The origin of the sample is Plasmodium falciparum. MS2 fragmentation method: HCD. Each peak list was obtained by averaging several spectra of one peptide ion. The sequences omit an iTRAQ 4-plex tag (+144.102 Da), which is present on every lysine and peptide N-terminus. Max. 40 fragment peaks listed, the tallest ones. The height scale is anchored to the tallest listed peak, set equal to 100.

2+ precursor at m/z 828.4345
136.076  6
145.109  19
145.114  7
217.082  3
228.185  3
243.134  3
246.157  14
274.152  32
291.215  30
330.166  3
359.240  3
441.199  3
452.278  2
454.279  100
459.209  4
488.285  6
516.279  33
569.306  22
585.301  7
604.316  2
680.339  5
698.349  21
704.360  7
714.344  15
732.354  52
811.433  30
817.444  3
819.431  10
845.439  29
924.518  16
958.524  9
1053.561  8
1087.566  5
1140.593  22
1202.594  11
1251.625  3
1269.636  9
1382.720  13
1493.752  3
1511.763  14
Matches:
1. ELESEILEDYK, probability 99%
Order taken from the database: none
Matched peaks:
454.28 y2
732.35 b5
516.28 b3
274.15 b1
291.22 y1
811.43 y5
845.44 b6
1140.59 y8
569.31 y3
698.35 y4
145.11 tag ion
924.52 y6
714.34 b5-H2O
246.16 a1
1382.72 y10
1202.59 b9
819.43 precursor-H2O^2
1269.64 y9
958.52 b7
1053.56 y7
585.30 b4-H2O
704.36 a5
136.08 Y immonium
488.29 a3
680.34 y4-H2O
1087.57 b8
459.21 internal LESE
243.13 internal LE
1251.63 y9-H2O
817.44 a6
330.17 internal LES
359.24 a2
217.08 internal ES